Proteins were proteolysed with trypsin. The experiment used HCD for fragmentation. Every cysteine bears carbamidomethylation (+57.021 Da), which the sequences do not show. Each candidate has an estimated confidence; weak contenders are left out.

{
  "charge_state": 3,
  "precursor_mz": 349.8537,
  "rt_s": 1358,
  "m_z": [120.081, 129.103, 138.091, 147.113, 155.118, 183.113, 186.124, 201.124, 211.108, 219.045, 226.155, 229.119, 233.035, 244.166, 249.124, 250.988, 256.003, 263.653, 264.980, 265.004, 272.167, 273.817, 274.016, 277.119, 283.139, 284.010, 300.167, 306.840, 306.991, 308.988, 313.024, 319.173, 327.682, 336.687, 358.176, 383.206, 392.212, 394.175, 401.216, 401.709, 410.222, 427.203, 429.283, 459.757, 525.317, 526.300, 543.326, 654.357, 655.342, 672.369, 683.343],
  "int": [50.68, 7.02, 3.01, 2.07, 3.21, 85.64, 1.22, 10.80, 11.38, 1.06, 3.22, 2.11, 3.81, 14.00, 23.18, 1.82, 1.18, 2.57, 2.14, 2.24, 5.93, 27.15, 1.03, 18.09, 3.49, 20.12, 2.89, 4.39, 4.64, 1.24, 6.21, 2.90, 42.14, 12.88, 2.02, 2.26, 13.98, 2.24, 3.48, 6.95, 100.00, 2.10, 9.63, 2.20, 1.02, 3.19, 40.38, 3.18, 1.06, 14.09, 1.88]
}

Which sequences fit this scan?
EVFENGKPK
Estimated confidence: confident, 99%

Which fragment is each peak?
120.08 immonium F, 129.10 y1-H2O, 147.11 y1, 186.12 internal-GK, 201.12 a2, 211.11 b2-H2O, 226.16 y2-H2O, 229.12 b2, 244.17 y2, 249.12 internal-FE-CO, 263.65 y5-NH3++, 272.17 y5++, 273.82 y7+++, 277.12 internal-FE, 300.17 internal-NGK, 306.84 y8+++, 327.68 y6-H2O++, 336.69 y6++, 358.18 b3-H2O, 401.22 y7-H2O++, 401.71 y7-NH3++, 410.22 y7++, 429.28 y4, 459.76 y8++, 526.30 y5-NH3, 543.33 y5, 654.36 y6-H2O, 655.34 y6-NH3, 672.37 y6